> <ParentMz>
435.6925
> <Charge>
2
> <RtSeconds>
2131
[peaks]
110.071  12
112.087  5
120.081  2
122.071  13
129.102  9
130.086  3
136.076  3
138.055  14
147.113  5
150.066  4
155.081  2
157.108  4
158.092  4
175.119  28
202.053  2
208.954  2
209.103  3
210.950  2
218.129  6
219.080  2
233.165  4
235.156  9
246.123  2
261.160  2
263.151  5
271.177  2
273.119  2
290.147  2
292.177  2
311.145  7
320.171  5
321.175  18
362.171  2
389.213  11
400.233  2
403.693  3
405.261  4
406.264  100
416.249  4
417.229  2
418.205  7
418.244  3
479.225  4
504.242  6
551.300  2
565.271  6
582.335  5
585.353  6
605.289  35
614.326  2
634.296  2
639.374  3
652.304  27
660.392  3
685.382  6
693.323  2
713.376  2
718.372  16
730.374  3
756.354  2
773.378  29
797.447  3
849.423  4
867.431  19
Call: AM[+15.9949]SFGADR, probability 0.99
Share of listed intensity explained: 19% | Precursor neutral mass: 869.370 Da | Order not fixed by the main ion series: A1-M2, G5-A6
Peak assignments: Imm-R-NH3 = 112.09 | Imm-F = 120.08 | b2-CH4SO+ = 155.08 | y1-H2O+ = 157.11 | y1-NH3+ = 158.09 | y1+ = 175.12 | b2+ = 219.08 | y2-NH3+ = 273.12 | y2+ = 290.15 | parent-CH4SO++ = 403.69 | y4+ = 418.21 | y5+ = 565.27 | y6-H2O+ = 634.30 | y6+ = 652.30

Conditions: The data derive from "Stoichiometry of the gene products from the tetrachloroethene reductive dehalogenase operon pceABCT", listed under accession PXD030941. Protease for the digest: trypsin. Which instrument? Orbitrap Exploris 480.